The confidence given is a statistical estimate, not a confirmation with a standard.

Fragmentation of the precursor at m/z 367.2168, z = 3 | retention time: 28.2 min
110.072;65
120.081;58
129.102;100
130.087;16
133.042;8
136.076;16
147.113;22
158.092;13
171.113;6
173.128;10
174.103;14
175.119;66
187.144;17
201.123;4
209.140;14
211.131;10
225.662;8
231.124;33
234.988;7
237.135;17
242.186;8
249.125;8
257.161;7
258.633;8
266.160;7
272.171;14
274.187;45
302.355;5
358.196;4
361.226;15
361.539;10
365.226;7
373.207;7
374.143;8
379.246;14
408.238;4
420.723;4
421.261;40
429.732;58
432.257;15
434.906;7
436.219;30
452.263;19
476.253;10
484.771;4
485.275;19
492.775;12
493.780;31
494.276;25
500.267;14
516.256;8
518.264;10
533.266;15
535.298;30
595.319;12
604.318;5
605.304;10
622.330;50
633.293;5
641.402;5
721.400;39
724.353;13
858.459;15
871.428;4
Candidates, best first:
1. IKHVSNFVR - near certain, 99%
Mods: none | Molecular formula: C50H82N16O12 | Calculated monoisotopic mass: 1098.6298 Da | Mass error: -1.1 ppm | Explained intensity: 54% | Species: Homo sapiens | Order taken from the database: none
Fragment ions: {"110.072": "imm H", "120.081": "imm F", "158.092": "y1-NH3", "175.119": "y1", "209.140": "internal-HV-CO", "211.131": "y3(2+)", "237.135": "internal-HV", "242.186": "b2", "257.161": "y2-NH3", "266.160": "internal-KH", "274.187": "y2", "361.539": "precursor-NH3(3+)", "379.246": "b3", "420.723": "y7-H2O(2+)", "421.261": "y3", "429.732": "y7(2+)", "452.263": "internal-KHVS", "484.771": "y8-H2O(2+)", "493.780": "y8(2+)", "535.298": "y4", "604.318": "y5-H2O", "605.304": "y5-NH3", "622.330": "y5", "721.400": "y6", "858.459": "y7"}

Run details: Origin (species): Homo sapiens. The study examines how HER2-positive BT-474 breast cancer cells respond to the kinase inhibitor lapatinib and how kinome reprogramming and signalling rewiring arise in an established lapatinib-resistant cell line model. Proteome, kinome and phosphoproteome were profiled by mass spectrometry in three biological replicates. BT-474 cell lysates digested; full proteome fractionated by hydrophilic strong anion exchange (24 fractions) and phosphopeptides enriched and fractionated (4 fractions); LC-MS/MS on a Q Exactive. The sample: material: cultured breast cancer cells. The protein sample was treated with trypsin for digestion. Fragmentation was done with HCD.